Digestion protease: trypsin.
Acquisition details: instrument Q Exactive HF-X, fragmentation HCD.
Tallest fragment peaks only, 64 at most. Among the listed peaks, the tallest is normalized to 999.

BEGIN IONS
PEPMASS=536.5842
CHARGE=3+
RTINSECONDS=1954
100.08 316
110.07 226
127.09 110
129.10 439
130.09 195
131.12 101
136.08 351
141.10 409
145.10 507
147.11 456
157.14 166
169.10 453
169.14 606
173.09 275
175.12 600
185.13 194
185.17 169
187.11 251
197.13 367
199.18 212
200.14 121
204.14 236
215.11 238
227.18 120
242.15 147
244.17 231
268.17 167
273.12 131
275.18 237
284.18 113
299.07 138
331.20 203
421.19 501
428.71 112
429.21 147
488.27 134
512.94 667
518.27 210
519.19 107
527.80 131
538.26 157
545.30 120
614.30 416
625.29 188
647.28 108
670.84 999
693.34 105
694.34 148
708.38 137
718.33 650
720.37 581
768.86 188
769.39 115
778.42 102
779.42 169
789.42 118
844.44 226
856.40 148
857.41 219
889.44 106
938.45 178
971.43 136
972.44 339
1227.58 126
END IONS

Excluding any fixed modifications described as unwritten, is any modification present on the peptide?
Yes. Reportable: carbamidomethylation on C8.

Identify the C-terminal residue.
Lysine (K)

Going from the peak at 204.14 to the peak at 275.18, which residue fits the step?
That is a gap of 71.04, so it matches alanine (A) (residue mass 71.04).

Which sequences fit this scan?
ATGESSHC(cam)FLNEAGK (confident, 99%)

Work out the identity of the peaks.
y(1) (147.11), y(2) (204.14), y(3) (275.18), y(5) (518.27), y(7) (778.42), y(8) (938.45), y(9)²⁺ (538.26), y(11)²⁺ (625.29), y(13)²⁺ (718.33), b(2) (173.09), y(1)-H2O (129.10), y(1)-NH3 (130.09), y(2)-NH3 (187.11), a(2) (145.10), immonium H (110.07)